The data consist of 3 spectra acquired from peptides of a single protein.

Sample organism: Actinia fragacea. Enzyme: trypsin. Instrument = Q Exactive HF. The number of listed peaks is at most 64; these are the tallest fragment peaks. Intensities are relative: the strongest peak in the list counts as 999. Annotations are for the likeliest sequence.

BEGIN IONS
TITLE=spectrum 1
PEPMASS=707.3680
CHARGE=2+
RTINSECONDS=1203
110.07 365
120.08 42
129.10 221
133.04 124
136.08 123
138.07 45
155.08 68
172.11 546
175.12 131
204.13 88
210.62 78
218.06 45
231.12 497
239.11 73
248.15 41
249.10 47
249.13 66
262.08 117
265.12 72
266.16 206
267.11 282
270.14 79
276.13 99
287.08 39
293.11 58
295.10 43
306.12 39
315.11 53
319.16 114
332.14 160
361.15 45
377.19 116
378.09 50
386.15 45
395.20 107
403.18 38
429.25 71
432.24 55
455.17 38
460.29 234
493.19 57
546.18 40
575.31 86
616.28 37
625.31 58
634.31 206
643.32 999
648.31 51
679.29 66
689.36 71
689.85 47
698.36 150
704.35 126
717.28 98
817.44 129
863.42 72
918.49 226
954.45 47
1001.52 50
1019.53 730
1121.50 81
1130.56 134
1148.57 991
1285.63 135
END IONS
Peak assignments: y1 +R = 175.12, y4 +LTA = 460.29, y5 +D = 575.31, y6 +E = 704.35, y7 +I = 817.44, y8 +T = 918.49, y9 +T = 1019.53, y10 +E = 1148.57, y11 +H = 1285.63, y11²⁺ = 643.32, b2 +KH = 266.16, b3 +E = 395.20, b8 = 954.45, y9-H2O = 1001.52, y10-H2O = 1130.56, y11-H2O²⁺ = 634.31, b2-H2O = 248.15, b2-NH3 = 249.13, b3-H2O = 377.19, precursor-H2O²⁺ = 698.36, int(HE-CO) = 239.11, int(HE-H2O) = 249.10, int(HE) = 267.11, Imm-H = 110.07
Candidate: KHETTIEDLTAR
Est. probability: 0.99

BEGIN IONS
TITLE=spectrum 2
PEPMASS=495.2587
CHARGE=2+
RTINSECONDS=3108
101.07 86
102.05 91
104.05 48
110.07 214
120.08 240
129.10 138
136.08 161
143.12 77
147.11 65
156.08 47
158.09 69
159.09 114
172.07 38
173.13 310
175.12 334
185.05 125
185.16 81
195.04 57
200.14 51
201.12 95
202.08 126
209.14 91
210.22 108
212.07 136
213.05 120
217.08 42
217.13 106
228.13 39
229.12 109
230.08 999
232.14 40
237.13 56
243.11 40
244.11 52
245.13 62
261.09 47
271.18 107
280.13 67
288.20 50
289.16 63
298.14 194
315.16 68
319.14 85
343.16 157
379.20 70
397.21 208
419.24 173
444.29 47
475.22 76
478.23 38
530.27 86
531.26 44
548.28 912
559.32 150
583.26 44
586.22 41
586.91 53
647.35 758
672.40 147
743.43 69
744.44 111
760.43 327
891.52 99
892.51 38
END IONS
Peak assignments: y1 +R = 175.12, y2 +L = 288.20, y3 +M = 419.24, y4 +E = 548.28, y5 +V = 647.35, y6 +L = 760.43, b2 +DN = 230.08, b3 +L = 343.16, y1-NH3 = 158.09, y2-NH3 = 271.18, y4-H2O = 530.27, y4-NH3 = 531.26, b2-H2O = 212.07, b2-NH3 = 213.05, a2 = 202.08, a3 = 315.16, int(NL-CO) = 200.14, int(VE-CO) = 201.12, int(NL) = 228.13, int(VE) = 229.12, int(ML) = 245.13, int(EM) = 261.09, Imm-E = 102.05, Imm-M = 104.05
Candidate: DNLVEMLR
Est. probability: 0.99

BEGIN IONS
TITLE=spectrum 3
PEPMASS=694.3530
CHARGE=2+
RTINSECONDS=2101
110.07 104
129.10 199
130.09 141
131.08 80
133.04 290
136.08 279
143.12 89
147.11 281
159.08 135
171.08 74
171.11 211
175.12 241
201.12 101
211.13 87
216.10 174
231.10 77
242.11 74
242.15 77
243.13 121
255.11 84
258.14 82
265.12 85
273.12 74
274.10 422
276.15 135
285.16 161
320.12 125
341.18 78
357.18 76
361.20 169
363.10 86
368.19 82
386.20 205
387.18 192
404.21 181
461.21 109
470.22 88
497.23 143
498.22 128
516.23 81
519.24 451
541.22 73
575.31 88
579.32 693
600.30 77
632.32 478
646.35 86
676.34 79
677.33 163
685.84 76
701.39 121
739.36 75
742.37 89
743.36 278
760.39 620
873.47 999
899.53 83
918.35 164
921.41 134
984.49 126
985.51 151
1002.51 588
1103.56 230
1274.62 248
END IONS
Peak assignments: y1 +K = 147.11, y2 +E = 276.15, y3 +Q = 404.21, y4 +D = 519.24, y5 +L = 632.32, y6 +Q = 760.39, y7 +L = 873.47, y8 +E = 1002.51, y9 +T = 1103.56, y11 +GN = 1274.62, b2 +LG = 171.11, b3 +N = 285.16, b4 +T = 386.20, b9 = 984.49, y1-H2O = 129.10, y1-NH3 = 130.09, y2-H2O = 258.14, y3-NH3 = 387.18, y6-H2O = 742.37, y6-NH3 = 743.36, y10-H2O²⁺ = 600.30, b4-H2O = 368.19, b5-H2O = 497.23, b5-NH3 = 498.22, b7-NH3 = 739.36, a2 = 143.12, precursor-NH3²⁺ = 685.84, int(NT) = 216.10, int(TE) = 231.10, int(LQ) = 242.15, int(EL) = 243.13, int(GNT-H2O) = 255.11, int(GNT) = 273.12, int(QLD) = 357.18
Candidate: LGNTELQLDQEK
Est. probability: 0.90

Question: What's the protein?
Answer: GRIP and coiled-coil domain-containing protein 2-like (LOC116301995, A0A6P8IJG5, Actinia tenebrosa).